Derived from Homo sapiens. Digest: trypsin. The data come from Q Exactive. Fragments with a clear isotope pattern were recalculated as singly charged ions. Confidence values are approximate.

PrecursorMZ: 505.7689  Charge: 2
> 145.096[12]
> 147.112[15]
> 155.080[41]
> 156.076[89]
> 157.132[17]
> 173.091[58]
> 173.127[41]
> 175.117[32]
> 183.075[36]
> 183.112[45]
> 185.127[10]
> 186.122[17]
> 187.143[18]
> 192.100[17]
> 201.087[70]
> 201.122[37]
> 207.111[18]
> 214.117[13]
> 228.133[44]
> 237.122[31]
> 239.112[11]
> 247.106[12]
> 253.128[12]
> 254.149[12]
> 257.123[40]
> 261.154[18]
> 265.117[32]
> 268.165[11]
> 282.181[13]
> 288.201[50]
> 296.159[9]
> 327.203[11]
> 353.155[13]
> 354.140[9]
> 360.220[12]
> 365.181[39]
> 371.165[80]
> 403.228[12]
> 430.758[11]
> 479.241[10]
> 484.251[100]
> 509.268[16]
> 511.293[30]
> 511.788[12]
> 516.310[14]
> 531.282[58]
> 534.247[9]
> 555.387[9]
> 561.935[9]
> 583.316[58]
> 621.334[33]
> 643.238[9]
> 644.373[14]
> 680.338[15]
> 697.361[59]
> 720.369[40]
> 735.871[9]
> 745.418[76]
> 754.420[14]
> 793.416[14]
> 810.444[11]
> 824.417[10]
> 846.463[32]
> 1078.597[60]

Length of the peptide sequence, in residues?
It contains 9 residues.

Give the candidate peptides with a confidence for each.
1. EALNVINTH	confident

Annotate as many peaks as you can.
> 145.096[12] [?]
> 147.112[15] [?]
> 155.080[41] [?]
> 156.076[89] [y1]
> 157.132[17] [?]
> 173.091[58] [a2]
> 173.127[41] [?]
> 175.117[32] [?]
> 183.075[36] [b2-H2O]
> 183.112[45] [?]
> 185.127[10] [?]
> 186.122[17] [?]
> 187.143[18] [?]
> 192.100[17] [?]
> 201.087[70] [b2]
> 201.122[37] [?]
> 207.111[18] [?]
> 214.117[13] [?]
> 228.133[44] [?]
> 237.122[31] [?]
> 239.112[11] [y2-H2O]
> 247.106[12] [?]
> 253.128[12] [?]
> 254.149[12] [?]
> 257.123[40] [y2]
> 261.154[18] [?]
> 265.117[32] [?]
> 268.165[11] [?]
> 282.181[13] [?]
> 288.201[50] [?]
> 296.159[9] [b3-H2O]
> 327.203[11] [internal LNV]
> 353.155[13] [y3-H2O]
> 354.140[9] [y3-NH3]
> 360.220[12] [?]
> 365.181[39] [?]
> 371.165[80] [y3]
> 403.228[12] [?]
> 430.758[11] [?]
> 479.241[10] [?]
> 484.251[100] [y4]
> 509.268[16] [b5-H2O]
> 511.293[30] [?]
> 511.788[12] [?]
> 516.310[14] [?]
> 531.282[58] [?]
> 534.247[9] [?]
> 555.387[9] [?]
> 561.935[9] [?]
> 583.316[58] [y5]
> 621.334[33] [?]
> 643.238[9] [?]
> 644.373[14] [?]
> 680.338[15] [y6-NH3]
> 697.361[59] [y6]
> 720.369[40] [?]
> 735.871[9] [?]
> 745.418[76] [?]
> 754.420[14] [?]
> 793.416[14] [y7-NH3]
> 810.444[11] [y7]
> 824.417[10] [?]
> 846.463[32] [?]
> 1078.597[60] [?]

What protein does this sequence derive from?
Signal recognition particle subunit SRP72 (SRP72, O76094), residues 63 to 71.

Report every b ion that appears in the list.
b2.

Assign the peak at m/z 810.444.
The annotation at m/z 810.444 is y7, which stands for the last 7 residues (LNVINTH), charge 1+.